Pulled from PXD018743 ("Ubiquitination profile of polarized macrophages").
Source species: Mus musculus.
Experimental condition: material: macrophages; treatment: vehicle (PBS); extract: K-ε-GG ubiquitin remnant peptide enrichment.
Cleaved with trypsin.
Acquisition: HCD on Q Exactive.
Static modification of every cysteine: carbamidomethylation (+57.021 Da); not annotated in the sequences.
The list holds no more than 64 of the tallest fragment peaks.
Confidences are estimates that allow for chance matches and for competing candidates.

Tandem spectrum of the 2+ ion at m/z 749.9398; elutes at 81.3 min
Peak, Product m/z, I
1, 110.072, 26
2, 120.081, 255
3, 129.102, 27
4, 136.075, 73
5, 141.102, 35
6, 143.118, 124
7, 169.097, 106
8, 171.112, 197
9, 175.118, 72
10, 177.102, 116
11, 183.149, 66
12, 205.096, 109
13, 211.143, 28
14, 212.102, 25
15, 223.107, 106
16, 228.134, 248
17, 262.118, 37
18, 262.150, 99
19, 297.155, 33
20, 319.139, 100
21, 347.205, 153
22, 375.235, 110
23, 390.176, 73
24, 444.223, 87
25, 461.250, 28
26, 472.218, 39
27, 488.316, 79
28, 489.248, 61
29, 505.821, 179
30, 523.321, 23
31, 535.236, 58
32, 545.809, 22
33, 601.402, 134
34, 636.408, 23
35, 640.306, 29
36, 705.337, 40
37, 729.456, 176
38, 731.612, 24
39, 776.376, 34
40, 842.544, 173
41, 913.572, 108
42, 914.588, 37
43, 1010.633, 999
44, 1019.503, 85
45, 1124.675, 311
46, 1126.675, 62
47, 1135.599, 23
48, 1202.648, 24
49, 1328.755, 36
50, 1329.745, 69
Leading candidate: VAGFNPALQLILSR
Est. probability: 0.99
Competing matches: none
PTMs: none
Molecular formula: C69H115N19O18
Monoisotopic mass: 1497.8667 Da
Error: -1.1 ppm
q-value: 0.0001
Species: Mus musculus
Interpreted peaks: immonium F at 120.081 | int. PA-28 at 141.102 | a2 at 143.118 | int. PA at 169.097 | b2 at 171.112 | y1 at 175.118 | int. GF-28 at 177.102 | int. GF at 205.096 | int. NP at 212.102 | b3 at 228.134 | int. FN at 262.118 | y2 at 262.150 | int. GFN at 319.139 | y3 at 375.235 | int. AGFN at 390.176 | a5 at 461.250 | b5-17 at 472.218 | y4 at 488.316 | b5 at 489.248 | y9^2 at 505.821 | int. PALQL at 523.321 | y5 at 601.402 | int. PALQLI at 636.408 | b7-17 at 640.306 | y6 at 729.456 | y7 at 842.544 | y8 at 913.572 | y9 at 1010.633 | y10 at 1124.675 | y12 at 1328.755